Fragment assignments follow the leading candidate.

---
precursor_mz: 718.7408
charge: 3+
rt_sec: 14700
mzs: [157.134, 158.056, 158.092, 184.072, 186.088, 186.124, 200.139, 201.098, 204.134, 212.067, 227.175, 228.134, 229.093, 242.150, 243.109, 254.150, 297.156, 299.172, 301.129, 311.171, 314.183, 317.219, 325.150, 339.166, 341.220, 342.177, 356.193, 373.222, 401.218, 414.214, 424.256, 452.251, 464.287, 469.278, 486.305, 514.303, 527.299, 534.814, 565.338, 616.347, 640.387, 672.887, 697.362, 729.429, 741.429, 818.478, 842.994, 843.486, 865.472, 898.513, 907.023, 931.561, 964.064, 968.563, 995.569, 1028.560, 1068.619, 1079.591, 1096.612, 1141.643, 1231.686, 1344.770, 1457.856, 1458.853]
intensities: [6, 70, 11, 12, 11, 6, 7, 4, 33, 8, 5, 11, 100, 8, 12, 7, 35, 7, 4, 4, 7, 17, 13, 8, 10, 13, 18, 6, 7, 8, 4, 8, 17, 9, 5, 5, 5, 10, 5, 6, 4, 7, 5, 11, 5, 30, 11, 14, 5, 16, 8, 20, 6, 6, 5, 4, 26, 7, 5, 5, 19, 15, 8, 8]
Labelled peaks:
158.056,b1
186.124,y2-H2O
200.139,int NI-CO
201.098,a2
204.134,y2
212.067,b2-NH3
227.175,int II
228.134,int NI
229.093,b2
242.150,int LQ
243.109,int QN
254.150,int PGV
301.129,int YH
314.183,a3
317.219,y3
325.150,b3-NH3
341.220,int NII
342.177,b3
356.193,int LQN
401.218,int PGVF
414.214,int LYH
464.287,y4
469.278,int LQNI
514.303,int PGVFI
527.299,int ILYH
534.814,y10 2+
616.347,y11 2+
672.887,y12 2+
697.362,b6
729.429,y13 2+
818.478,y8
842.994,y15 2+
898.513,y16-NH3 2+
907.023,y16 2+
931.561,y9
1068.619,y10
1231.686,y11
1344.770,y12
1457.856,y13
1458.853,y13 iso1
Best match: (+43.01)-NALQNIILYHLTPGVFIGK (very high)
Mods: carbamylation on the N-terminus
Monoisotopic mass: 2153.1997 Da
Mass error: +0.4 ppm
Intensity explained: 76%
Protein match: Periostin (POSTN, Q15063)
Position in protein: 557-575
Species: Homo sapiens
Residues the ladder does not order: N5-I6, T12-V15, G18-K19

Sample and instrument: The sample comes from Homo sapiens. Experimental condition: material: high-grade serous ovarian tumour tissue; clinical group: high-grade serous ovarian cancer. The protease used was trypsin. Fragment ions were generated by HCD.